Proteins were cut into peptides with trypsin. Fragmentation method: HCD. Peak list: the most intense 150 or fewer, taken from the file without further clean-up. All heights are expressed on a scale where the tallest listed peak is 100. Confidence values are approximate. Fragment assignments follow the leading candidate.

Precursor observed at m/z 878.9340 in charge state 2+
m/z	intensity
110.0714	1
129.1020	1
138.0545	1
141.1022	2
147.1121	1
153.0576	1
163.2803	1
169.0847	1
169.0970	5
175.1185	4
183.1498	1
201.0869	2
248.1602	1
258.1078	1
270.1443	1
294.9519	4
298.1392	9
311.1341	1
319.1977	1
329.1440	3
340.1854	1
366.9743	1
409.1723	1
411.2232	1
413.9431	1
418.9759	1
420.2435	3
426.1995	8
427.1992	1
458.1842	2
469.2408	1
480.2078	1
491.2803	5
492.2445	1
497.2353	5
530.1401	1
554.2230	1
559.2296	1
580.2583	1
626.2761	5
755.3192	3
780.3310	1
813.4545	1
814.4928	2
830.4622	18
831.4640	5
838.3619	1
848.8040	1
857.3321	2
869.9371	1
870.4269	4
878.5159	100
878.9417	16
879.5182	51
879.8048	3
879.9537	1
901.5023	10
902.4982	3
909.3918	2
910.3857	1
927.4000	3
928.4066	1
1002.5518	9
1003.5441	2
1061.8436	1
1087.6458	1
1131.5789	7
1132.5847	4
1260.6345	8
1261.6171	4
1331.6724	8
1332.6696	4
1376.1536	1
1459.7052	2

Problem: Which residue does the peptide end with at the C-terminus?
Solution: That is lysine (K).

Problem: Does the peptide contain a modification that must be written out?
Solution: None to report.

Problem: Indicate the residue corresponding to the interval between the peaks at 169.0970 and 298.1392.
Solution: Gap: 129.0422 | Match: glutamate (E) | Residue mass: 129.0426

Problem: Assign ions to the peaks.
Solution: 147.1121 [y1 +K] | 248.1602 [y2 +T] | 319.1977 [y3 +A] | 420.2435 [y4 +T] | 491.2803 [y5 +A] | 830.4622 [y8 +PIE] | 901.5023 [y9 +A] | 1002.5518 [y10 +T] | 1131.5789 [y11 +E] | 1260.6345 [y12 +E] | 1331.6724 [y13 +A] | 1459.7052 [y14 +Q] | 169.0970 [b2 +PA] | 298.1392 [b3 +E] | 426.1995 [b4 +Q] | 497.2353 [b5 +A] | 626.2761 [b6 +E] | 755.3192 [b7 +E] | 927.4000 [b9 +TA] | 129.1020 [y1-H2O] | 409.1723 [b4-NH3] | 480.2078 [b5-NH3] | 838.3619 [b8-H2O] | 909.3918 [b9-H2O] | 141.1022 [a2] | 270.1443 [a3] | 469.2408 [a5] | 869.9371 [prec-H2O^2+] | 870.4269 [prec-NH3^2+] | 201.0869 [int. AE] | 258.1078 [int. EQ] | 311.1341 [int. AEQ-H2O] | 329.1440 [int. AEQ] | 340.1854 [int. PIE] | 411.2232 [int. APIE] | 458.1842 [int. EQAE] | 427.1992 [b4 isotope] | 831.4640 [y8 isotope] | 902.4982 [y9 isotope] | 928.4066 [b9 isotope] | 1132.5847 [y11 isotope] | 1332.6696 [y13 isotope]

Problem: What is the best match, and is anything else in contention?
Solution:
1. PAEQAEETAPIEATATK (confidence 99%)

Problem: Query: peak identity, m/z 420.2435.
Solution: The peak at m/z 420.2435 comes from y4, that is, the last 4 residues (TATK), charge 1+.

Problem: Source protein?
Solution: Mitochondrial intermembrane space import and assembly protein 40 (CHCHD4, Q8N4Q1), residues 120 to 136.